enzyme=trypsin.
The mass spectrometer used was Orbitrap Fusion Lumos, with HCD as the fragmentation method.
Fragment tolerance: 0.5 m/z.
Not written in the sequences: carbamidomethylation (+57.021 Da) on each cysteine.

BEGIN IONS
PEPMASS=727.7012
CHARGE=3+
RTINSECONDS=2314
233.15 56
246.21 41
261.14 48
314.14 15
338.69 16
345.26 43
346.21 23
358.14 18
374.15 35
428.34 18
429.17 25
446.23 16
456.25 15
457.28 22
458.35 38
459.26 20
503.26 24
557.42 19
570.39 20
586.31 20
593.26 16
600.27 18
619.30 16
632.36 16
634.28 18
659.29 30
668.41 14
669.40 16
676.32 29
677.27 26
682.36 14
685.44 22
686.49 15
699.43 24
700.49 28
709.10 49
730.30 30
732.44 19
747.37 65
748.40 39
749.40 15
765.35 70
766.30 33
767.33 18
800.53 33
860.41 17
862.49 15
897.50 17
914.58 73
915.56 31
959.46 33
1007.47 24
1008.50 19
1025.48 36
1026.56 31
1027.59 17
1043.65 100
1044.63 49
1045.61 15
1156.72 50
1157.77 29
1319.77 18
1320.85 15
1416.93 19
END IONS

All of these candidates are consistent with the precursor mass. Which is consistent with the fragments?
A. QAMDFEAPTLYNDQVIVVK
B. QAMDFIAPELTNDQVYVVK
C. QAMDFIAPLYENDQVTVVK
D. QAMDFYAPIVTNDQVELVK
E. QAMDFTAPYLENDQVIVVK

Option E: QAMDFTAPYLENDQVIVVK. Matched b and y ions: 12 for A, 5 for B, 5 for C, 6 for D and 19 for E.

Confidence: very high, 99%
Identified fragments: 246.21 y2; 314.14 b3-NH3; 345.26 y3; 429.17 b4-NH3; 446.23 b4; 458.35 y4; 557.42 y5; 593.26 b5; 634.28 b11^2; 668.41 y6-NH3; 676.32 b6-H2O; 682.36 b12-H2O^2; 685.44 y6; 709.10 y12^2; 747.37 b7-H2O; 748.40 b7-H2O isotope; 765.35 b7; 766.30 b7 isotope; 800.53 y7; 862.49 b8 or b15^2; 897.50 y8-NH3; 914.58 y8; 915.56 y8 isotope; 959.46 b17-H2O^2; 1007.47 b9-H2O; 1008.50 b9-H2O isotope; 1025.48 b9; 1043.65 y9; 1044.63 y9 isotope; 1156.72 y10; 1157.77 y10 isotope; 1319.77 y11; 1320.85 y11 isotope; 1416.93 y12